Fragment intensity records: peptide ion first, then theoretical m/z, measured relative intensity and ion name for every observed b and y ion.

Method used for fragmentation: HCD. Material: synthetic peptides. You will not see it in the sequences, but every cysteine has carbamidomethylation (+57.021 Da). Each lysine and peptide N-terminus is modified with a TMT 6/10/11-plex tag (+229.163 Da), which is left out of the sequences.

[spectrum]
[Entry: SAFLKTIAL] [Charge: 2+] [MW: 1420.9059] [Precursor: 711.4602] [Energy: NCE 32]
• 610.39 → 100 [b7^2+]
• 645.91 → 82 [b8^2+]
• 553.85 → 47 [b6^2+]
• 503.33 → 21 [b5^2+]
• 317.20 → 11 [b1]
• 388.24 → 10 [b2]
• 535.31 → 9 [b3]
• 648.39 → 7 [b4]
• 774.53 → 6 [y5]
• 1034.68 → 5 [y7]
• 553.36 → 4 [y8^2+]
• 887.61 → 4 [y6]
• 1105.72 → 4 [y8]
• 203.14 → 1 [y2]

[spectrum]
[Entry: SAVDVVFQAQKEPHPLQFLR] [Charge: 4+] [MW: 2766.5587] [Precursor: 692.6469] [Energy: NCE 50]
• 602.33 → 100 [b4]
• 701.40 → 23 [b5]
• 388.24 → 19 [b2]
• 487.31 → 15 [b3]
• 773.47 → 14 [y6]
• 175.12 → 11 [y1]
• 317.20 → 10 [b1]
• 800.47 → 9 [b6]
• 563.33 → 4 [y4]
• 676.41 → 4 [y5]
• 1007.58 → 4 [y8]
• 288.20 → 3 [y2]
• 435.27 → 2 [y3]
• 947.54 → 1 [b7]

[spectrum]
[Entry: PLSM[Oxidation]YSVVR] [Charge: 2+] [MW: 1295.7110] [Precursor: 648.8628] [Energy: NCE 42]
• 175.12 → 100 [y1]
• 440.31 → 26 [b2]
• 527.34 → 24 [b3]
• 623.35 → 13 [y5]
• 274.19 → 9 [y2]
• 373.26 → 8 [y3]
• 674.37 → 8 [b4]
• 460.29 → 7 [y4]
• 327.22 → 4 [b1]
• 837.44 → 3 [b5]
• 924.47 → 3 [b6]
• 1023.54 → 1 [b7]

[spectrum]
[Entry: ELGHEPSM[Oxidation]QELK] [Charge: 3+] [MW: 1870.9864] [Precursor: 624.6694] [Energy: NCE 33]
• 539.29 → 100 [y7^2+]
• 795.42 → 97 [b5]
• 398.21 → 61 [b5^2+]
• 489.36 → 60 [y2]
• 376.28 → 53 [y1]
• 666.38 → 51 [b4]
• 618.40 → 46 [y3]
• 333.69 → 40 [b4^2+]
• 746.46 → 36 [y4]
• 446.74 → 25 [b6^2+]
• 529.32 → 23 [b3]
• 490.26 → 21 [b7^2+]
• 447.25 → 18 [y5^2+]
• 692.32 → 18 [b10^2+]
• 563.77 → 17 [b8^2+]
• 627.80 → 14 [b9^2+]
• 490.77 → 11 [y6^2+]
• 1077.58 → 9 [y7]
• 359.21 → 7 [b1]
• 472.30 → 7 [b2]
• 893.50 → 7 [y5]
• 980.53 → 6 [y6]
• 603.82 → 5 [y8^2+]
• 373.73 → 3 [y4^2+]
• 979.50 → 3 [b7]
• 748.87 → 2 [b11^2+]
• 757.40 → 2 [y11^2+]
• 245.18 → 1 [y2^2+]
• 700.86 → 1 [y10^2+]

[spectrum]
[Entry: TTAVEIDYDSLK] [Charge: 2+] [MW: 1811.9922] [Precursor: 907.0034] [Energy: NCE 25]
• 576.39 → 100 [y3]
• 854.48 → 67 [y5]
• 1237.61 → 67 [b9]
• 376.28 → 33 [y1]
• 602.37 → 33 [b4]
• 731.41 → 33 [b5]
• 959.52 → 33 [b7]

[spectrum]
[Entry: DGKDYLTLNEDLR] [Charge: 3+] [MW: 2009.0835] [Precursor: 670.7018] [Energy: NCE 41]
• 288.20 → 100 [y2]
• 345.20 → 48 [b1]
• 175.12 → 29 [y1]
• 437.76 → 27 [b4^2+]
• 519.29 → 11 [b5^2+]
• 833.45 → 11 [y12^2+]
• 626.35 → 9 [b7^2+]
• 575.83 → 8 [b6^2+]
• 1136.59 → 7 [y9]
• 861.95 → 6 [b11^2+]
• 403.23 → 4 [y3]
• 646.32 → 3 [y5]
• 682.89 → 3 [b8^2+]
• 739.92 → 3 [b9^2+]
• 759.40 → 3 [y6]
• 860.45 → 3 [y7]
• 804.44 → 2 [b10^2+]
• 804.94 → 2 [y11^2+]
• 918.49 → 2 [b12^2+]
• 973.53 → 2 [y8]
• 380.24 → 1 [b3^2+]
• 874.50 → 1 [b4]

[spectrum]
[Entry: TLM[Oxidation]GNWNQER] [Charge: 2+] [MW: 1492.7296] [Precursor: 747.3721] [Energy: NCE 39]
• 331.22 → 100 [b1]
• 175.12 → 95 [y1]
• 444.30 → 64 [b2]
• 903.41 → 51 [y7]
• 762.40 → 15 [b5]
• 432.22 → 13 [y3]
• 546.26 → 13 [y4]
• 304.16 → 11 [y2]
• 732.34 → 10 [y5]
• 846.39 → 10 [y6]
• 591.34 → 8 [b3]

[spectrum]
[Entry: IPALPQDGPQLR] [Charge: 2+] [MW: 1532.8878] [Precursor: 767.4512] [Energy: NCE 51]
• 570.34 → 100 [y5]
• 175.12 → 93 [y1]
• 343.25 → 93 [b1]
• 511.34 → 35 [b3]
• 440.31 → 19 [b2]
• 288.20 → 16 [y2]
• 624.43 → 12 [b4]
• 513.31 → 10 [y4]
• 910.47 → 4 [y8]
• 416.26 → 3 [y3]
• 685.36 → 3 [y6]
• 813.42 → 2 [y7]
• 1191.65 → 2 [y11]

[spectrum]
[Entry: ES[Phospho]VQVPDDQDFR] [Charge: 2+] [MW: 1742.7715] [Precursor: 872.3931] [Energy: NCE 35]
• 322.19 → 100 [y2]
• 565.27 → 24 [y4]
• 359.21 → 23 [b1]
• 892.38 → 22 [y7]
• 680.30 → 21 [y5]
• 175.12 → 20 [y1]
• 753.34 → 10 [b4]
• 852.41 → 8 [b5]
• 991.45 → 6 [y8]
• 1218.57 → 6 [y10]
• 1119.51 → 5 [y9]
• 437.21 → 4 [y3]
• 526.21 → 3 [b2]

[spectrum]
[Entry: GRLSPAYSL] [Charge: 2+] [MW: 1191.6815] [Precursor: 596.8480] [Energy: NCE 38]
• 487.78 → 100 [b7^2+]
• 406.25 → 87 [b6^2+]
• 219.13 → 86 [y2]
• 531.30 → 83 [b8^2+]
• 811.50 → 38 [b6]
• 132.10 → 31 [y1]
• 322.21 → 24 [b4^2+]
• 974.56 → 17 [b7]
• 550.29 → 13 [y5]
• 443.29 → 11 [b2]
• 382.20 → 9 [y3]
• 643.41 → 9 [b4]
• 370.73 → 8 [b5^2+]
• 556.38 → 4 [b3]
• 1061.59 → 4 [b8]
• 637.32 → 3 [y6]
• 740.46 → 3 [b5]
• 287.19 → 2 [b1]
• 906.50 → 1 [y8]